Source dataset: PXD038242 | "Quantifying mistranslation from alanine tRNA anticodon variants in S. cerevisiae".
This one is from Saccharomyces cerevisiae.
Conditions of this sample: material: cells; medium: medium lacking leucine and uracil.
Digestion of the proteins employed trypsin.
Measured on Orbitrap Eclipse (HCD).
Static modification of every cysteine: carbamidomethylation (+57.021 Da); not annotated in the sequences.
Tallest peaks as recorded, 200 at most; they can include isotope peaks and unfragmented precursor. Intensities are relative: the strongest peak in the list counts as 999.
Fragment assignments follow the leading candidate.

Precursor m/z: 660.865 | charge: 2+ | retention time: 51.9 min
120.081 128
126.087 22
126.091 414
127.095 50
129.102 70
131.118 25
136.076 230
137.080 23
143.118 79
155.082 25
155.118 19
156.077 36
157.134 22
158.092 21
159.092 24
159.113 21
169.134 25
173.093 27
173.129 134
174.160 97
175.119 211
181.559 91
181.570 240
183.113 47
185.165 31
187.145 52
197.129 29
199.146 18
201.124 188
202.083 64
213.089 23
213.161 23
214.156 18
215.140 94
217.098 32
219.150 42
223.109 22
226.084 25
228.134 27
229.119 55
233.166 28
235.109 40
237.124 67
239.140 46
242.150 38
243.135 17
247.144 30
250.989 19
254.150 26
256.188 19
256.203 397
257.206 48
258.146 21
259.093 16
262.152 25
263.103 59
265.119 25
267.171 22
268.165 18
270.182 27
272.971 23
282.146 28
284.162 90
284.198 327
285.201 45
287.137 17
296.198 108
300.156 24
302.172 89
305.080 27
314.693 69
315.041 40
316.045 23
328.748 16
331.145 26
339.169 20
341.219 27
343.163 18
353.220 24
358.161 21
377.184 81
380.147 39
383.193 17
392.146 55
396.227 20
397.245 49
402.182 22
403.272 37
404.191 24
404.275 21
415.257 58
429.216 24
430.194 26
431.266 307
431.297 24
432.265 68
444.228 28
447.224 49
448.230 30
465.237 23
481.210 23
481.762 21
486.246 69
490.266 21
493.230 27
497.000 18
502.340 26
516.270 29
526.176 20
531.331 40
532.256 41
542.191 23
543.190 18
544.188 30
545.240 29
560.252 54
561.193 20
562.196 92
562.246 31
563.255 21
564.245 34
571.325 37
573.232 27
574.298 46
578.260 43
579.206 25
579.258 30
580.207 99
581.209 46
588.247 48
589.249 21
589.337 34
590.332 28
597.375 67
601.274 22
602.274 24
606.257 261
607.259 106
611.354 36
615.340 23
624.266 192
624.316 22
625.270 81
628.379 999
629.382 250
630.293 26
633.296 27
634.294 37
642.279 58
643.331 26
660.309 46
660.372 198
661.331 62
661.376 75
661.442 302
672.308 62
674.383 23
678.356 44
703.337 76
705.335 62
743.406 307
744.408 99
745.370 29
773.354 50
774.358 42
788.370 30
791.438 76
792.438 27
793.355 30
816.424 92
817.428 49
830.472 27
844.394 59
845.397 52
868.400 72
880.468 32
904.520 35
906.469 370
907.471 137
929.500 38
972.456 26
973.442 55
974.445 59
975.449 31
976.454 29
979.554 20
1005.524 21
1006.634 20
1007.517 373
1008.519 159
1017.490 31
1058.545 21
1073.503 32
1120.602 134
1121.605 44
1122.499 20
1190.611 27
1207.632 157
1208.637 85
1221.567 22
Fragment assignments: 126.091: imm(K(ac)-NH3), 127.095: imm(K(ac)-NH3) M+1, 136.076: imm(Y), 137.080: imm(Y) M+1, 143.118: imm(K(ac)), 158.092: y1-NH3, 173.129: a2, 175.119: y1, 183.113: b2-H2O, 201.124: b2, 284.162: int PVS, 296.198: b3-H2O, 302.172: int SLT, 314.693: y5++, 380.147: int TYD, 397.245: b4-H2O, 415.257: b4, 465.237: int SLTY, 493.230: int LTYD, 531.331: y4, 611.354: y5-NH3, 628.379: y5, 629.382: y5 M+1, 743.406: y6, 744.408: y6 M+1, 906.469: y7, 907.471: y7 M+1, 1007.517: y8, 1008.519: y8 M+1, 1120.602: y9, 1121.605: y9 M+1, 1190.611: y10-NH3, 1207.632: y10, 1208.637: y10 M+1
Possible peptides:
1) ISLTYDPVSK[Acetyl]R	confident, 99%
Modifications: acetylation on K10 | Bond coverage: 8 of 10 | Organism: Saccharomyces cerevisiae | Order not fixed by the main ion series: V8-K10